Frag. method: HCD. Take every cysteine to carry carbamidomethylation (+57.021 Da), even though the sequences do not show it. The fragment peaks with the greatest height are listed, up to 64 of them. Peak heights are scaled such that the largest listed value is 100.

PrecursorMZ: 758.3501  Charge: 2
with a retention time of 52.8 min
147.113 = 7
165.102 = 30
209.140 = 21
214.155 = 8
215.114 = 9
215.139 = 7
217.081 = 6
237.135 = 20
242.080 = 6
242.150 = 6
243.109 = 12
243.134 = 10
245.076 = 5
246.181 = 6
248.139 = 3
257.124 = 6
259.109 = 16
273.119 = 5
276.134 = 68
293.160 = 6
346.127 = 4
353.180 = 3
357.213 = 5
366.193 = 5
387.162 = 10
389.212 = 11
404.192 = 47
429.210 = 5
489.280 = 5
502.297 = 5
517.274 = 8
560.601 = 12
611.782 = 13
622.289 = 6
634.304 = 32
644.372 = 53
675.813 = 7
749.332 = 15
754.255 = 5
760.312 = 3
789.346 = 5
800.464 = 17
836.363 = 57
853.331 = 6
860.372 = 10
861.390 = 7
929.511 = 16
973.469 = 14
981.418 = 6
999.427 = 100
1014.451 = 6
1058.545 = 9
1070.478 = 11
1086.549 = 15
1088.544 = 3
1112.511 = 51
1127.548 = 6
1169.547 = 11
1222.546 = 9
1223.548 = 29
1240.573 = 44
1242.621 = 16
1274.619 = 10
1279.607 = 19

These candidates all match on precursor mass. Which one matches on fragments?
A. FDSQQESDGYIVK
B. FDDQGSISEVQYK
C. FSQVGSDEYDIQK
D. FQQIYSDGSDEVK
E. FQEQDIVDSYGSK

Choice D (FQQIYSDGSDEVK). Series b and y, matched ions: 2 for A, 1 for B, 1 for C, 11 for D and 3 for E.

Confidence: firm
What each peak is:
* 147.113 = y1
* 246.181 = y2
* 634.304 = y6
* 749.332 = y7
* 836.363 = y8
* 999.427 = y9
* 1112.511 = y10
* 1240.573 = y11
* 276.134 = b2
* 404.192 = b3
* 517.274 = b4
* 357.213 = y3-H2O
* 981.418 = y9-H2O
* 1223.548 = y11-NH3
* 611.782 = y11-H2O++
* 675.813 = y12-H2O++
* 259.109 = b2-NH3
* 387.162 = b3-NH3
* 248.139 = a2
* 489.280 = a4
* 214.155 = QI-CO internal
* 217.081 = DE-CO internal
* 242.150 = QI internal
* 245.076 = DE internal
* 257.124 = QQ internal
Likely interfering peptide: LESEEEGVPSTAIR, charge 2, m/z 758.88; its peaks: b2 243.134, y6 644.372, y8 800.464, y9 929.511, y10 1058.545, y12 1274.619